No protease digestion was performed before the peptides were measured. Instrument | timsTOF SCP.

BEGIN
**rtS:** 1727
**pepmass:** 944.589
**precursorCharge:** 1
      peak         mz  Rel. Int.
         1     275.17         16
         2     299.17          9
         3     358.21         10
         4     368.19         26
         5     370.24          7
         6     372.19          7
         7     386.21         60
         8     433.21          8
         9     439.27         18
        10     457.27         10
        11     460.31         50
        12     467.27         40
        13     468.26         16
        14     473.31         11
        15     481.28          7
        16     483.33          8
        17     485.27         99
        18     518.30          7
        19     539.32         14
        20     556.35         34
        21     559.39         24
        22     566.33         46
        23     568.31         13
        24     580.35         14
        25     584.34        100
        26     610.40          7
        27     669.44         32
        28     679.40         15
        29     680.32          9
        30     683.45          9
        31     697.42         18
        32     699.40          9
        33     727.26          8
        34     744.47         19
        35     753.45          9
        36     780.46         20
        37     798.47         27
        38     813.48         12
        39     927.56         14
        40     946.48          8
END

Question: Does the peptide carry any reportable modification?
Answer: No modifications to list.

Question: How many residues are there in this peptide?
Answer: The peptide is 9 residues long.

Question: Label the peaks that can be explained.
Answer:
460.31	y4+
559.39	y5+
744.47	y7+
386.21	b4+
485.27	b5+
584.34	b6+
697.42	b7+
798.47	b8+
669.44	y6-H2O+
368.19	b4-H2O+
467.27	b5-H2O+
566.33	b6-H2O+
679.40	b7-H2O+
780.46	b8-H2O+
358.21	a4+
457.27	a5+
556.35	a6+
927.56	precursor-NH3+
299.17	internal LGQ

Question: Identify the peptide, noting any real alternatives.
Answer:
1) SLGQVVITK: 99%

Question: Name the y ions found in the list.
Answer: y4, y5 and y7.

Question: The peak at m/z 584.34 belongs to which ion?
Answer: m/z: 584.34 | Ion: b6+ | Description: the first 6 residues (SLGQVV), charge 1+

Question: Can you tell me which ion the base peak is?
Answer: The ion b6+ gives the peak at m/z 584.34; it corresponds to the first 6 residues (SLGQVV), charge 1+.